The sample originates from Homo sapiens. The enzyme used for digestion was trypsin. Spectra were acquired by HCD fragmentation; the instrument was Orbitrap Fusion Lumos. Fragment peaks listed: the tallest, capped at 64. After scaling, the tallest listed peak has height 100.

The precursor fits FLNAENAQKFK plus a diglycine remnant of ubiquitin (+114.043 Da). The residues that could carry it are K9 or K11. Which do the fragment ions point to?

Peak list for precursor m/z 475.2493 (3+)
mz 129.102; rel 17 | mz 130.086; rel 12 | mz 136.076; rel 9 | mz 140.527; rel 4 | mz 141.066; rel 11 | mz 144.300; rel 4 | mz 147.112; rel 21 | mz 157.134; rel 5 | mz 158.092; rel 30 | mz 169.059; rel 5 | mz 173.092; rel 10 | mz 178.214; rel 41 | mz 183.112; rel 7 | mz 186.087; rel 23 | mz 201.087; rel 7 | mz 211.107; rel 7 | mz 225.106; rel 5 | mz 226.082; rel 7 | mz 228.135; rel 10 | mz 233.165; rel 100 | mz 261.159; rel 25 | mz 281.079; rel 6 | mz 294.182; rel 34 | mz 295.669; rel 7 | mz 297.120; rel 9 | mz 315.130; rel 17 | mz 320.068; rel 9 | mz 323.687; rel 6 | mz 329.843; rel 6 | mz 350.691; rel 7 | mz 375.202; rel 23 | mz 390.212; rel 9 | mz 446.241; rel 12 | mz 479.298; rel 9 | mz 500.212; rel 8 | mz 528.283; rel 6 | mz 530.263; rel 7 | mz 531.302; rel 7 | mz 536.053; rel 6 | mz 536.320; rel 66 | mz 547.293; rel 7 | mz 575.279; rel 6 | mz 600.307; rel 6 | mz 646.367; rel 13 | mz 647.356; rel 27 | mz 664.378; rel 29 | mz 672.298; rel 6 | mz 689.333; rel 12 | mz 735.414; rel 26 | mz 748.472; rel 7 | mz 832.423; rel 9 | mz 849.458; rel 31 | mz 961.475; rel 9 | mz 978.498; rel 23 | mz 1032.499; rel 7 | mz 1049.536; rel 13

Localized to K9: FLNAENAQK(gg)FK. K9 accounts for y1 at 147.112 and y2 at 294.182, which K11 cannot do.

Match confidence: confident
Explained peaks:
233.165	a2
536.320	y3
294.182	y2
849.458	y6
158.092	internal NA-CO
664.378	y4
647.356	y4-NH3
735.414	y5
261.159	b2
375.202	b3
978.498	y7
186.087	internal NA
147.112	y1
315.130	internal NAE
129.102	y1-H2O
646.367	y4-H2O
1049.536	y8
689.333	b6
130.086	y1-NH3
446.241	b4
173.092	internal AE-CO
228.135	internal LN
832.423	y6-NH3
390.212	internal K(gg)F
297.120	internal NAE-H2O
961.475	y7-NH3
1032.499	y8-NH3
201.087	internal AE
575.279	b5
672.298	b6-NH3